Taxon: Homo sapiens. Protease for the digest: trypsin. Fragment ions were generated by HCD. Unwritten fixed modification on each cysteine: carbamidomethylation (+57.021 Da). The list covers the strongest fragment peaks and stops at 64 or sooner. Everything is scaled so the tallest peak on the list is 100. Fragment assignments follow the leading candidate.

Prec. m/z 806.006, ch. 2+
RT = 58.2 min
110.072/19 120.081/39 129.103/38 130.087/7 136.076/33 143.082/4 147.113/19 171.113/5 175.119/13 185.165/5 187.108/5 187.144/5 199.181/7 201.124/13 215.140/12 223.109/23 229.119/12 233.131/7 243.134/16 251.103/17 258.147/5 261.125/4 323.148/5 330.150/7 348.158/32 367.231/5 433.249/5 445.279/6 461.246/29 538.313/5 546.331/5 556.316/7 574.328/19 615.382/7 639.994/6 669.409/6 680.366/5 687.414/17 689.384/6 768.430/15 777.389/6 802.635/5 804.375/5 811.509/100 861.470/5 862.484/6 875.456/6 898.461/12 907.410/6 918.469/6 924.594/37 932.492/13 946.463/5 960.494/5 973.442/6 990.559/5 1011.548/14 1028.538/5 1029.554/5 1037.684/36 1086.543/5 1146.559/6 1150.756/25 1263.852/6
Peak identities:
y8+: 811.51
y1-H2O+: 129.10
y9+: 924.59
y10+: 1037.68
b3+: 348.16
b4+: 461.25
y11+: 1150.76
y1+: 147.11
b5+: 574.33
b6+: 687.41
b2+: 201.12
b3-H2O+: 330.15
y1-NH3+: 130.09
y6+: 615.38
b5-H2O+: 556.32
y4+: 445.28
b6-H2O+: 669.41
y12+: 1263.85
int. GI: 171.11
a4+: 433.25
a5+: 546.33
Call: LSM[+15.9949]IILLPVGIANLK - 0.99
Modified residues: oxidation on M3
Elemental formula: C75H135N17O19S
Theoretical neutral mass: 1609.9841 Da
Explained intensity: 52%
Bond coverage: 9 of 14
Protein: Serpin B11 (SERPINB11, Q96P15)
Neutral mass: 1609.997 Da